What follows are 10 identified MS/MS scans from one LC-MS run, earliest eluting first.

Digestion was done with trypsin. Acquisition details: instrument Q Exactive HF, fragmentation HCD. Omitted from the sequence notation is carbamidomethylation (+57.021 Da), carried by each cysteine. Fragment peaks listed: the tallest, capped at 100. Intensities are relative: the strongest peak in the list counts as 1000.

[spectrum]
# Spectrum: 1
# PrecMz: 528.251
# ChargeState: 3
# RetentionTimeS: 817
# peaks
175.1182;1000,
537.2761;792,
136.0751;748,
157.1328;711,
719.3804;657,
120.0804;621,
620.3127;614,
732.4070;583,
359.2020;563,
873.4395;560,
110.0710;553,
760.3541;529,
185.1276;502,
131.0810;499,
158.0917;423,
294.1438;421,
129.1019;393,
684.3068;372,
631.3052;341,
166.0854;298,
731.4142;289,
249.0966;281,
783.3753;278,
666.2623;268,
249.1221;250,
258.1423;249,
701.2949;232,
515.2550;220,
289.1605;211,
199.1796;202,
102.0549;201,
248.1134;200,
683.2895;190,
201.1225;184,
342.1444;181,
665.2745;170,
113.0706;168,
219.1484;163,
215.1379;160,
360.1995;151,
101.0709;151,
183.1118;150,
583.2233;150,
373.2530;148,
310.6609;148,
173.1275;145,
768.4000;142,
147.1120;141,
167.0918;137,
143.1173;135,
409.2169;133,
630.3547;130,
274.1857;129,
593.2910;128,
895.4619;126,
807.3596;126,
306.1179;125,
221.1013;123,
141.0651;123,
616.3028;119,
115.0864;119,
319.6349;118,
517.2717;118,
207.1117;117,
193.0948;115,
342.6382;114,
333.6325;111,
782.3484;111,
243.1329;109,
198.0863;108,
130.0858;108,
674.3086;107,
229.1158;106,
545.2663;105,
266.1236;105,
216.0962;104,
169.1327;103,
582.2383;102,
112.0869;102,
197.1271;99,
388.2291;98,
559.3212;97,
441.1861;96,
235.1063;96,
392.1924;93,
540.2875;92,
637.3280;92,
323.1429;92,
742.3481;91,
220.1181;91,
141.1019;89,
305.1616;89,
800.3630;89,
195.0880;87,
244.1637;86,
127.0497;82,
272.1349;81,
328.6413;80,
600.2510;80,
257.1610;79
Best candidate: QHGYNTVVM[+15.9949]GASFR, probability 99%
Matched peaks: 101.0709 a1, 110.0710 H immonium, 112.0869 R-NH3 immonium, 120.0804 F immonium, 136.0751 Y immonium, 158.0917 y1-NH3, 175.1182 y1, 198.0863 internal-GAS-H2O, 216.0962 internal-GAS, 248.1134 b2-H2O, 249.0966 b2-NH3, 266.1236 b2, 305.1616 y2-NH3, 306.1179 b3-NH3, 323.1429 b3, 342.1444 b6-H2O 2+, 342.6382 b6-NH3 2+, 392.1924 y7 2+, 409.2169 y3, 537.2761 y5, 582.2383 b5-H2O, 583.2233 b5-NH3, 600.2510 b5, 620.3127 y6-CH4SO, 683.2895 b6-H2O, 684.3068 y6, 701.2949 b6, 719.3804 y7-CH4SO, 782.3484 b7-H2O, 783.3753 y7, 800.3630 b7

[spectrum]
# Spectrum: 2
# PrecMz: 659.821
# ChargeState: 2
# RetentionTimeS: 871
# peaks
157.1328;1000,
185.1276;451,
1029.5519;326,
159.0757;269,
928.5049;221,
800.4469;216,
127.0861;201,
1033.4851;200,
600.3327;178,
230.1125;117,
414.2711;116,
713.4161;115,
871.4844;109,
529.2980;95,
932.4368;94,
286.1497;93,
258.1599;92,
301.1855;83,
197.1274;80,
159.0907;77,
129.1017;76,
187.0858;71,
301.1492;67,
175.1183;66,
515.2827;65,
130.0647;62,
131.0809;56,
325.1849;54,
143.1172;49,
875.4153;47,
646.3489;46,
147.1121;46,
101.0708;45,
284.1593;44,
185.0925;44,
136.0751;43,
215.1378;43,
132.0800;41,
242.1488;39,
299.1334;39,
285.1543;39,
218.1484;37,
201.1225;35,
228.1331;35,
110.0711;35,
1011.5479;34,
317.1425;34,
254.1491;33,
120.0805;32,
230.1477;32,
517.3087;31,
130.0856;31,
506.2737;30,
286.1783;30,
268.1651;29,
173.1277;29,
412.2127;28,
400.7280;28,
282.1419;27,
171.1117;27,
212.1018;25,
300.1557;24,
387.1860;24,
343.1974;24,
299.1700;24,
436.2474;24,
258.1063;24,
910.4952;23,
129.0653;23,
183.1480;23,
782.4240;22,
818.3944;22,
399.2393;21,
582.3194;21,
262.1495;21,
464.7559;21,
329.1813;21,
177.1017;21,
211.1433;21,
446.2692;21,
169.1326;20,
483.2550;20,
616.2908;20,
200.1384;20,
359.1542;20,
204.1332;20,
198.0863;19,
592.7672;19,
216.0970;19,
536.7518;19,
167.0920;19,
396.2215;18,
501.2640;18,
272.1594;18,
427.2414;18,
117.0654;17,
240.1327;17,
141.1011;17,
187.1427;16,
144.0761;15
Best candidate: VWTGGGDEAALSR, probability 90%
Matched peaks: 159.0907 W immonium, 175.1183 y1, 258.1599 a2, 262.1495 y2, 286.1497 b2, 446.2692 y4, 517.3087 y5, 646.3489 y6, 818.3944 y8, 875.4153 y9, 932.4368 y10, 1033.4851 y11

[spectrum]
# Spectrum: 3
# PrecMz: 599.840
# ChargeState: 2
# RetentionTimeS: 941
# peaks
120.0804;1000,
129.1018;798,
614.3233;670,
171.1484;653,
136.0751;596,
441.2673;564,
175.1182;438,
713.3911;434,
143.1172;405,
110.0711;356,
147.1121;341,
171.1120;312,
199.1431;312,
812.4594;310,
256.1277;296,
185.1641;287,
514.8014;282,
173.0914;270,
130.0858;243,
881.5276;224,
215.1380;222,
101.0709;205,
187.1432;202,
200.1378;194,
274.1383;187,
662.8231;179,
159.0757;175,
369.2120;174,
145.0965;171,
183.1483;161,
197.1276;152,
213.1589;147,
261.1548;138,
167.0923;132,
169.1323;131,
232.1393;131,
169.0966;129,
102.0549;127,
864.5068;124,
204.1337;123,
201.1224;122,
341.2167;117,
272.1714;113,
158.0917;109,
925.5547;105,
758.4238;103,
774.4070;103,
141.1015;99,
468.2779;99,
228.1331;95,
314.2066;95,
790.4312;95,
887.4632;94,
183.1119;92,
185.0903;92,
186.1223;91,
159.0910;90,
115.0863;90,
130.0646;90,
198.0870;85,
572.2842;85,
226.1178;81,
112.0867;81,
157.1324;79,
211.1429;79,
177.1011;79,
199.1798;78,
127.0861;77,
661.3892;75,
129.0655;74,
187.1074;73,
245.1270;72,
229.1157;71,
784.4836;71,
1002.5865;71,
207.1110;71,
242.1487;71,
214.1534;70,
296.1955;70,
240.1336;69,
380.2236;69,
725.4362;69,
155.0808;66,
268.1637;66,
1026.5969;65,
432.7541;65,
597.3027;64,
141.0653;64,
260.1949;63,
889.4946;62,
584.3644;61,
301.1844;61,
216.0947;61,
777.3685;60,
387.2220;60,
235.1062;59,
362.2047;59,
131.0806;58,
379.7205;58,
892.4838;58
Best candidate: TATLVVPVGEGR, probability 99%
Matched peaks: 102.0549 E immonium, 112.0867 R-NH3 immonium, 145.0965 a2, 155.0808 b2-H2O, 158.0917 y1-NH3, 173.0914 b2, 175.1182 y1, 232.1393 y2, 256.1277 b3-H2O, 274.1383 b3, 296.1955 internal-VVP, 314.2066 internal-TLV, 369.2120 b4-H2O, 387.2220 b4, 468.2779 b5-H2O, 597.3027 y6-NH3, 614.3233 y6, 713.3911 y7, 812.4594 y8, 1026.5969 y10

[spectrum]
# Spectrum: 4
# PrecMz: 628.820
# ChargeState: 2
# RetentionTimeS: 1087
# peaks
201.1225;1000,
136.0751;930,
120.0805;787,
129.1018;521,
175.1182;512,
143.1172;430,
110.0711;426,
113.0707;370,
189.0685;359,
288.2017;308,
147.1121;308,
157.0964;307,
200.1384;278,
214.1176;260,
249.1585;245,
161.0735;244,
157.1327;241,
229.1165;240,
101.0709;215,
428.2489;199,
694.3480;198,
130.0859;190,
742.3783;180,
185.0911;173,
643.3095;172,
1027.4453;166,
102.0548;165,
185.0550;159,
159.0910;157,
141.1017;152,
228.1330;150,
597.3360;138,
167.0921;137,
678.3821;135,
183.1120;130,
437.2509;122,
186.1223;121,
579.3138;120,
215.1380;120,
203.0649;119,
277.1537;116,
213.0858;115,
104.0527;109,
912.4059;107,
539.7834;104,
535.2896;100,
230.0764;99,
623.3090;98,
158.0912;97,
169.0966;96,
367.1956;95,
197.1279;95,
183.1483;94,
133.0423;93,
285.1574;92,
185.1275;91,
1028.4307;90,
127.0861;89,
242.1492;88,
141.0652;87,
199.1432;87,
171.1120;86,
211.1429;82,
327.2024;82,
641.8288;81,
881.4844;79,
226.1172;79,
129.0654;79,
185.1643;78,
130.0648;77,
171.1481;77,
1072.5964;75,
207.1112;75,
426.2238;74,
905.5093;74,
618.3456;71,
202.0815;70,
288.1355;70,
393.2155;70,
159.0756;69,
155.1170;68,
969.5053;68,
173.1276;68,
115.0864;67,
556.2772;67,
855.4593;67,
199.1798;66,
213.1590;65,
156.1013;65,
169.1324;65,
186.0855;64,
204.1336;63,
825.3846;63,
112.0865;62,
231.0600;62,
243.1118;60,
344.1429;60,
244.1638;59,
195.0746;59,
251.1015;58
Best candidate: GMVNLVSYM[+15.9949]VK, probability 99%
Matched peaks: 104.0527 M immonium, 129.1018 y1-H2O, 130.0859 y1-NH3, 136.0751 Y immonium, 147.1121 y1, 161.0735 a2, 189.0685 b2, 288.1355 b3, 393.2155 y3, 556.2772 y4, 579.3138 y5-CH4SO, 643.3095 y5, 678.3821 y6-CH4SO, 742.3783 y6, 855.4593 y7, 905.5093 y8-CH4SO, 969.5053 y8

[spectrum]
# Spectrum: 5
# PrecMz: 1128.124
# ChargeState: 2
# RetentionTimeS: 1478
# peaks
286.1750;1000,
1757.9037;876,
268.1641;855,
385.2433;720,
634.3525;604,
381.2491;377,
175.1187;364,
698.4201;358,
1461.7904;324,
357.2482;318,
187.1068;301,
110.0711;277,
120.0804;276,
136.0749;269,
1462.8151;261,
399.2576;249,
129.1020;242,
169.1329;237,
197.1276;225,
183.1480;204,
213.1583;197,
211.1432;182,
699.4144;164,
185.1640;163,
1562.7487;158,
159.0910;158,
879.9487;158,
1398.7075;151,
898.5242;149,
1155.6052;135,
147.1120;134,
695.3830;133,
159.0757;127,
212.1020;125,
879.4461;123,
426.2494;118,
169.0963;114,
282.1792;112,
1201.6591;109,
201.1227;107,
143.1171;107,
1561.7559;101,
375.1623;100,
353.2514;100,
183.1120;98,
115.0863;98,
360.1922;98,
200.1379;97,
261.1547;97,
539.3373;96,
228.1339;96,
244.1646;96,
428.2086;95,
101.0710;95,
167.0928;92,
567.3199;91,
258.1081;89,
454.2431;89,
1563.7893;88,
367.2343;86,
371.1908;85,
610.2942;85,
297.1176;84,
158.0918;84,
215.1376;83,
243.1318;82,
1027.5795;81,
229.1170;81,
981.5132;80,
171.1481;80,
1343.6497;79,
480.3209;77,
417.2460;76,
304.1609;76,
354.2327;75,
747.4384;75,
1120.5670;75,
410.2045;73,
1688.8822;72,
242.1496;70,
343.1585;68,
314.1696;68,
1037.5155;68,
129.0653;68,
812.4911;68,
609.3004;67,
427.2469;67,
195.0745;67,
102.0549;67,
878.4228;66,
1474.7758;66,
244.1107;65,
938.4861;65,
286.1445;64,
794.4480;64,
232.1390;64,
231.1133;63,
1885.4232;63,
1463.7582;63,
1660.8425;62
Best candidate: VSVVIPVYNEQESLPALLER, probability 90%
Matched peaks: 101.0710 Q immonium, 102.0549 E immonium, 136.0749 Y immonium, 158.0918 y1-NH3, 169.0963 b2-H2O, 175.1187 y1, 187.1068 b2, 268.1641 b3-H2O, 282.1792 internal-LPA, 286.1750 b3, 304.1609 y2, 357.2482 a4, 360.1922 internal-PVY, 367.2343 b4-H2O, 385.2433 b4, 399.2576 internal-SVVI, 417.2460 y3, 480.3209 b5-H2O, 698.4201 y6, 879.4461 y15 2+, 879.9487 y15 2+ isotope, 898.5242 y8, 1027.5795 y9, 1398.7075 y12, 1561.7559 y13, 1562.7487 y13 isotope, 1660.8425 y14, 1757.9037 y15

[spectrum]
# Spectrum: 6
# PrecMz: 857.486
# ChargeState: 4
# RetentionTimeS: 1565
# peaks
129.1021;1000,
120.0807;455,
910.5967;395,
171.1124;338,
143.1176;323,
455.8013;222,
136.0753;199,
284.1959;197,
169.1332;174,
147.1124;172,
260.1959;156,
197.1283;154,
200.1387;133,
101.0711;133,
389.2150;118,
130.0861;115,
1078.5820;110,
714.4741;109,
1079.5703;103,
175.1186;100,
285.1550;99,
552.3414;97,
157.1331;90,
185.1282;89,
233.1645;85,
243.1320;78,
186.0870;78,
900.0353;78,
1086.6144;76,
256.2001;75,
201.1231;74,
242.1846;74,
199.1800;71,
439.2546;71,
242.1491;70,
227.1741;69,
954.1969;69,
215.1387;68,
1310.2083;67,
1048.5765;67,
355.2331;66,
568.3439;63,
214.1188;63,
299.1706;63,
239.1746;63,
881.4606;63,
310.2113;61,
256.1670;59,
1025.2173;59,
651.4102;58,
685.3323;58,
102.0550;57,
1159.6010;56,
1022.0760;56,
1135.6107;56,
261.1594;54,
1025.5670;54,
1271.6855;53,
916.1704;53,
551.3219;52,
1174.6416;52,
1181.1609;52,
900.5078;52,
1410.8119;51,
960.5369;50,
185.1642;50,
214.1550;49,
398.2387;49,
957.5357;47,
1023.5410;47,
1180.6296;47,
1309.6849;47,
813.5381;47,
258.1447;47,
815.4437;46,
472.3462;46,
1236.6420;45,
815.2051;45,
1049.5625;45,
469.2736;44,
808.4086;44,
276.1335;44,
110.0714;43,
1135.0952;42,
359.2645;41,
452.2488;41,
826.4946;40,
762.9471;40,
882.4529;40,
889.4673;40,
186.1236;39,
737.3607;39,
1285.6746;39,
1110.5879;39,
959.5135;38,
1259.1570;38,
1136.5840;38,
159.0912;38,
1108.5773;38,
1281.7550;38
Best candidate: VAIANVLKEEGFIEDFKIEGDAKPVLELVLK, probability 90%
Matched peaks: 102.0550 E immonium, 120.0807 F immonium, 129.1021 y1-H2O, 130.0861 y1-NH3, 143.1176 a2, 147.1124 y1, 171.1124 b2, 242.1846 y2-H2O, 256.1670 internal-AIA, 256.2001 a3, 260.1959 y2, 284.1959 b3, 285.1550 internal-ANV, 299.1706 internal-IAN, 310.2113 internal-PVL, 355.2331 b4, 359.2645 y3, 398.2387 internal-IANV, 439.2546 internal-PVLE, 452.2488 b5-NH3, 455.8013 y8 2+, 469.2736 b5, 472.3462 y4, 551.3219 b6-NH3, 552.3414 internal-PVLEL, 568.3439 b6, 651.4102 internal-PVLELV, 714.4741 y6, 813.5381 y7, 826.4946 y15 2+, 900.0353 y16 2+, 910.5967 y8, 916.1704 y24 3+, 957.5357 y17 2+, 1022.0760 y18 2+, 1023.5410 b28 3+, 1048.5765 y28 3+, 1159.6010 b21 2+, 1259.1570 b23 2+, 1271.6855 b12, 1281.7550 y12, 1309.6849 y23 2+, 1410.8119 y13

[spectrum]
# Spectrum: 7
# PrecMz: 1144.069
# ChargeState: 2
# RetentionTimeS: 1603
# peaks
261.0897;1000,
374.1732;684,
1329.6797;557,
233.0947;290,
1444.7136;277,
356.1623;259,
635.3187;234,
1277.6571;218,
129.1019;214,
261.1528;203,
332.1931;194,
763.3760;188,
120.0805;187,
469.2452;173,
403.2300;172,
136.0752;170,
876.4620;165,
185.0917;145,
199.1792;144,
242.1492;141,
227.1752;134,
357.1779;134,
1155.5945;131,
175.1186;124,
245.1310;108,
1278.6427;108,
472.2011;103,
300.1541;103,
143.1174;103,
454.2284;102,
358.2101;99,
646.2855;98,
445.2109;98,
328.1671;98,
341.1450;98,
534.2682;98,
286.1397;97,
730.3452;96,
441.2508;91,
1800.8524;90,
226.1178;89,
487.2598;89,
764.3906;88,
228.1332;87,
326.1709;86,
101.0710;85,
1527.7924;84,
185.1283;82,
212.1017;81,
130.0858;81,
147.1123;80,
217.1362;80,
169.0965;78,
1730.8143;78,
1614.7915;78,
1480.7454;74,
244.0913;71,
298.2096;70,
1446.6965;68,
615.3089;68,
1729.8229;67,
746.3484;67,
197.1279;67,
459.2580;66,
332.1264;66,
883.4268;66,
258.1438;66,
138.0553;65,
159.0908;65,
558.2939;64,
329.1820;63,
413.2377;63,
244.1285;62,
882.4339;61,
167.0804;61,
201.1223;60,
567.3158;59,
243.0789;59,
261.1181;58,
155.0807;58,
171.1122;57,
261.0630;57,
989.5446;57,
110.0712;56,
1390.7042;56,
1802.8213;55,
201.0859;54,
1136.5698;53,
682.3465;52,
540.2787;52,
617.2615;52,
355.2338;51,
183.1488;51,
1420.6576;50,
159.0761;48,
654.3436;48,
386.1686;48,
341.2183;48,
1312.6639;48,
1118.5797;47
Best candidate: EMLIADGIDPNELLQTMAANK, probability 99%
Matched peaks: 101.0710 Q immonium, 129.1019 y1-H2O, 130.0858 y1-NH3, 143.1174 internal-GI-CO, 147.1123 y1, 171.1122 internal-GI, 185.1283 internal-IA, 199.1792 internal-LI-CO, 212.1017 internal-PN, 217.1362 internal-ML-CO, 227.1752 internal-LI, 233.0947 a2, 242.1492 internal-LQ, 243.0789 b2-H2O, 244.0913 internal-NE, 244.1285 y2-NH3, 245.1310 internal-ML, 261.0897 b2, 261.1528 y2, 286.1397 internal-DGI, 298.2096 internal-LIA, 300.1541 internal-IAD, 326.1709 internal-IDP, 332.1931 y3, 341.1450 internal-PNE, 355.2338 internal-LLQ, 356.1623 b3-H2O, 357.1779 internal-NEL, 374.1732 b3, 403.2300 y4, 413.2377 internal-LIAD, 454.2284 internal-PNEL, 469.2452 b4-H2O, 487.2598 b4, 534.2682 y5, 540.2787 b5-H2O, 558.2939 b5, 567.3158 internal-PNELL, 635.3187 y6, 730.3452 b7, 746.3484 y7-NH3, 763.3760 y7, 876.4620 y8, 989.5446 y9, 1118.5797 y10, 1312.6639 y12-NH3, 1329.6797 y12, 1444.7136 y13, 1614.7915 y15, 1729.8229 y16, 1730.8143 y16 isotope, 1800.8524 y17

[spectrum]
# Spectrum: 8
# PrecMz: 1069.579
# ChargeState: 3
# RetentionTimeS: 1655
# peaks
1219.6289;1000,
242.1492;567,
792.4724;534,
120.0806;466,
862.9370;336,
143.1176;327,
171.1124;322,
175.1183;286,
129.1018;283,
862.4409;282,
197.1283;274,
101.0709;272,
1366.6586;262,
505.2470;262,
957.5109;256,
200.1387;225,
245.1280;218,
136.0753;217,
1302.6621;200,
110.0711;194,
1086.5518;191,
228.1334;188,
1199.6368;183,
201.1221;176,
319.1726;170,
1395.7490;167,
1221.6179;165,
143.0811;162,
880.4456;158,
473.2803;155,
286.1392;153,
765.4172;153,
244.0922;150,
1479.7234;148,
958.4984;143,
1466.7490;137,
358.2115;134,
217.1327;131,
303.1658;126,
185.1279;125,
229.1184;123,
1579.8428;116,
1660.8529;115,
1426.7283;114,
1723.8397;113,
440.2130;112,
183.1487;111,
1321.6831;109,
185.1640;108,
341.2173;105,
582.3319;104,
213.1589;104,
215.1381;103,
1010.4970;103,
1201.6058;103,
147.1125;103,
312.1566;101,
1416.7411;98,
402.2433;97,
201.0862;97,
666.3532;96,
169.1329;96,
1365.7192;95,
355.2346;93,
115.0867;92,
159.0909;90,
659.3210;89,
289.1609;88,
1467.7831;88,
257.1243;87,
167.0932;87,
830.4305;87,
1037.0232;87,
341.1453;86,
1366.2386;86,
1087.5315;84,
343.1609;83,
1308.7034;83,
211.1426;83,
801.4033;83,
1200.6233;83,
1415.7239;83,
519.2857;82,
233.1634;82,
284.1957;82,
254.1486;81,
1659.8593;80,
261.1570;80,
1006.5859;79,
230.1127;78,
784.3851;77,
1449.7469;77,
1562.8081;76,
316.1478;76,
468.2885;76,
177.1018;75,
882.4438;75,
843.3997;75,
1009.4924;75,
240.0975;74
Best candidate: AAVLSEVETLIGEDTVLASNTSTIPINHLAK, probability 90%
Matched peaks: 110.0711 H immonium, 115.0867 a2, 129.1018 y1-H2O, 143.0811 b2, 147.1125 y1, 200.1387 y2-H2O, 201.1221 y2-NH3, 242.1492 b3, 355.2346 b4, 468.2885 y4, 582.3319 y5, 792.4724 y7, 882.4438 b9-H2O, 1006.5859 y9, 1308.7034 y12, 1395.7490 y13, 1426.7283 y27 2+, 1449.7469 y14-NH3, 1579.8428 y15

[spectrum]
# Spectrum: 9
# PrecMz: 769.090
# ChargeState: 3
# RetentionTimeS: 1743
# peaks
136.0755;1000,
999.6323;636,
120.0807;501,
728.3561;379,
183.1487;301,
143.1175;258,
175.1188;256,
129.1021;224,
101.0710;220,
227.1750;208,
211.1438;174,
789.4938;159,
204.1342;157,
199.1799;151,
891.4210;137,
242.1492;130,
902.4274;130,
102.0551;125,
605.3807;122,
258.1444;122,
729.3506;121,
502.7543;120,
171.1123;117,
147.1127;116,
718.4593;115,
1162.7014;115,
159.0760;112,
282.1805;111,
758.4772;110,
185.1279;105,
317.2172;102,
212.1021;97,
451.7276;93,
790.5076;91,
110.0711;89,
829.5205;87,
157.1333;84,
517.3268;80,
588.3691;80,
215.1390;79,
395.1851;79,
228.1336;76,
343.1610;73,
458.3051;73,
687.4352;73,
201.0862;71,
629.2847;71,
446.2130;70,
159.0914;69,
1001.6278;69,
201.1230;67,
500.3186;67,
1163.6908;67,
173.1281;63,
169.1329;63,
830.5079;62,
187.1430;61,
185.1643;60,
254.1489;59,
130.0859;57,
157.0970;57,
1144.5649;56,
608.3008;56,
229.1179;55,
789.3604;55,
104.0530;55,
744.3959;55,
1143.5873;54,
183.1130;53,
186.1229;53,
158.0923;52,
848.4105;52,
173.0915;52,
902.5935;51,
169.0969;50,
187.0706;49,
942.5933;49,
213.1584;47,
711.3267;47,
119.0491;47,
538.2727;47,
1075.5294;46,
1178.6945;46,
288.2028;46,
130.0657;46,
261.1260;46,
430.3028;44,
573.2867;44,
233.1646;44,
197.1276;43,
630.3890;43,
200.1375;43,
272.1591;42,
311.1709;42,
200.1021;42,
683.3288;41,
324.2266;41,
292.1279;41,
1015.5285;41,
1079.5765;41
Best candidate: VALM[+15.9949]M[+15.9949]PNLLQYPIALFGILR, probability 90%
Matched peaks: 101.0710 Q immonium, 104.0530 M immonium, 120.0807 F immonium, 136.0755 Y immonium, 143.1175 a2, 158.0923 y1-NH3, 171.1123 b2, 175.1188 y1, 282.1805 internal-PIA, 288.2028 y2, 458.3051 y4, 500.3186 y9 2+, 605.3807 y5, 718.4593 y6, 789.3604 b7, 789.4938 y7, 999.6323 y9, 1015.5285 b9, 1143.5873 b10, 1162.7014 y10

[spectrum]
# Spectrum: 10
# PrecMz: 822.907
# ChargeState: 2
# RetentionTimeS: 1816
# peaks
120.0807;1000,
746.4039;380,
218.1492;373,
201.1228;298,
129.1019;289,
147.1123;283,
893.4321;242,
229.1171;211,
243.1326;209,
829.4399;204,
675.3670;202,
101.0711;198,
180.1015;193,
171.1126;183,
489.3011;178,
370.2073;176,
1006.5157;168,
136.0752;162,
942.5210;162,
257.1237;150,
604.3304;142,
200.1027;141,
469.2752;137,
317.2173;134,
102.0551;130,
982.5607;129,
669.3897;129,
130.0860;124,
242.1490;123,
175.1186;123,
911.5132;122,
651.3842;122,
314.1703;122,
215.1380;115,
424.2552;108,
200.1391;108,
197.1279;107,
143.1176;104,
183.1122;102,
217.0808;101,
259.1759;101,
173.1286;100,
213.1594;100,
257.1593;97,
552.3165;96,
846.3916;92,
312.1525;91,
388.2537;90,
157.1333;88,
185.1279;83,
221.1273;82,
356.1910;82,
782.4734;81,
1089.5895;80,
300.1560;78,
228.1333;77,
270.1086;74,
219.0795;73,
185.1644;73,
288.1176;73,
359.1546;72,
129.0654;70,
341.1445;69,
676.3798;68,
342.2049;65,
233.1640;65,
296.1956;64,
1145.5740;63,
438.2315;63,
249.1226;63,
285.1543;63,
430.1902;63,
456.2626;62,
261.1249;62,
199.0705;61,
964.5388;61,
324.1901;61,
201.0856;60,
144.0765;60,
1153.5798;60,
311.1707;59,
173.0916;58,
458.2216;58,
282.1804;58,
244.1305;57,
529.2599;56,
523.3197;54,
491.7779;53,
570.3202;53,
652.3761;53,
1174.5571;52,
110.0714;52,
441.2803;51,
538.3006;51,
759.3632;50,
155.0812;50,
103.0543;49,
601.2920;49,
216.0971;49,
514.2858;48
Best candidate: EVLETNLSSAYYGAK, probability 99%
Matched peaks: 102.0551 a1, 129.1019 y1-H2O, 130.0860 y1-NH3, 136.0752 Y immonium, 147.1123 y1, 200.1391 y2-H2O, 201.1228 a2, 218.1492 y2, 229.1171 b2, 257.1593 y3-H2O, 324.1901 b3-H2O, 342.2049 b3, 438.2315 y4, 601.2920 y5, 759.3632 y7, 846.3916 y8, 1174.5571 y11